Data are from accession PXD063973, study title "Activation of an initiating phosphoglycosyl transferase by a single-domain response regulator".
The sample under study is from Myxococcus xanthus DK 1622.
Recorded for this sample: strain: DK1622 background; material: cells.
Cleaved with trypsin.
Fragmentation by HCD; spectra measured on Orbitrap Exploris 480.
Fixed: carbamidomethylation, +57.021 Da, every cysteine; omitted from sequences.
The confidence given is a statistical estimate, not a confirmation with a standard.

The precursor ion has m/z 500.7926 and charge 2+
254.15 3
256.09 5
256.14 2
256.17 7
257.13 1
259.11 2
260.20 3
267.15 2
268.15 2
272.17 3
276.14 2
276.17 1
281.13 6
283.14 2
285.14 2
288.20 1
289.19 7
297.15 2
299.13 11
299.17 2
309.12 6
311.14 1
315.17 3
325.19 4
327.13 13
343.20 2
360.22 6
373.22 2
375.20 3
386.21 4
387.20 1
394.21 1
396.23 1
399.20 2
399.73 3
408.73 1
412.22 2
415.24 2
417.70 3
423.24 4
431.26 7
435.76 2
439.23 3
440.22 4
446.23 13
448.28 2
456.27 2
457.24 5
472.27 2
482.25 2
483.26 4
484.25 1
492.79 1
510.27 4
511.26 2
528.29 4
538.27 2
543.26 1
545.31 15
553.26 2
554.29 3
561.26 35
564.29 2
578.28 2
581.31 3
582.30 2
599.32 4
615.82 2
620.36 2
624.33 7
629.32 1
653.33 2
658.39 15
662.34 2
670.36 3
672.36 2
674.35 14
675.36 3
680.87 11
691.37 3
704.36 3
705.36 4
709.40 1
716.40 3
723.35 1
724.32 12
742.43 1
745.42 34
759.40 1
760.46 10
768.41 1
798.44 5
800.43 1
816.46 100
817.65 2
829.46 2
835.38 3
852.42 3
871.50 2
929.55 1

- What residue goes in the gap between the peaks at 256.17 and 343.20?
  The match is serine (S): gap 87.03, residue mass 87.03.

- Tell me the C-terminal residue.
  Lysine, i.e. K.

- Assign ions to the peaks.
  289.19,y3
360.22,y4
431.26,y5
545.31,y6
658.39,y7
745.42,y8
373.22,y8++
816.46,y9
408.73,y9++
929.55,y10
256.17,b3
343.20,b4
528.29,y6-NH3
798.44,y9-H2O
399.73,y9-H2O++
456.27,y10-H2O++
325.19,b4-H2O
297.15,internal-SLN-H2O
315.17,internal-SLN

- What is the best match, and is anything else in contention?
  AIASLNAAAAK
Posterior probability: 99%

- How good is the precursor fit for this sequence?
  The error is -0.6 ppm relative to the theoretical m/z of 500.7929.

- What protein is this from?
  1-acyl-sn-glycerol-3-phosphate acyltransferase (MXAN_3330, Q1D744), residues 125 to 135.